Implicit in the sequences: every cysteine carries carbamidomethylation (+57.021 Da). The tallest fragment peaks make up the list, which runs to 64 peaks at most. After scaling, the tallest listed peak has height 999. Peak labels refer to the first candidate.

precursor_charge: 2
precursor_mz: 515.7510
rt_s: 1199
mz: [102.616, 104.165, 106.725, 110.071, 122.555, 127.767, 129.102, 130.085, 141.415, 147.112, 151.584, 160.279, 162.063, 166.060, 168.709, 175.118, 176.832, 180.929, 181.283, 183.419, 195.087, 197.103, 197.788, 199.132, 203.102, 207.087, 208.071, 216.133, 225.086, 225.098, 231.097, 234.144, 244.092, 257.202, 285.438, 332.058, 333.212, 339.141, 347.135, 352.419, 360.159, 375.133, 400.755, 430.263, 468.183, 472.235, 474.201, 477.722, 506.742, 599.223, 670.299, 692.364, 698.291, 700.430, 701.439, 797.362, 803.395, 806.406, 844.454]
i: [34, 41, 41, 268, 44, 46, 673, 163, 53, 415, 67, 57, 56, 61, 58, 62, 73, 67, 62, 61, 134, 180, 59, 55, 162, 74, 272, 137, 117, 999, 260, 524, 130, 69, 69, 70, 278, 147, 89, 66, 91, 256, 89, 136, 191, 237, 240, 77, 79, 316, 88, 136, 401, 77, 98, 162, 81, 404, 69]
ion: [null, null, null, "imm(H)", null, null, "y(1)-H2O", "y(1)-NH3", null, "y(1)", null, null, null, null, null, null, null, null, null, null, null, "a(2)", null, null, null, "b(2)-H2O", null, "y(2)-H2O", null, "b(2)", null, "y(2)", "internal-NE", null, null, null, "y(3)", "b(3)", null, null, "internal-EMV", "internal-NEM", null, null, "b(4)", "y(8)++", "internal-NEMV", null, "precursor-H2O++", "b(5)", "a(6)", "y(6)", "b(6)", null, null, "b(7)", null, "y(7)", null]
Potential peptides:
* SHNEMVVSK	99%
Elemental formula: C42H71N13O15S
Calculated monoisotopic mass: 1029.4913 Da
Bond coverage: 8 of 8
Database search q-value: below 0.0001
Protein's organism: Flavobacterium johnsoniae
Measured neutral mass: 1029.487 Da
Residues the ladder does not order: none

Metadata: The sample originates from Flavobacterium johnsoniae UW101. Digestion of the proteins employed trypsin. Tandem mass spectra were obtained on Orbitrap Fusion Lumos.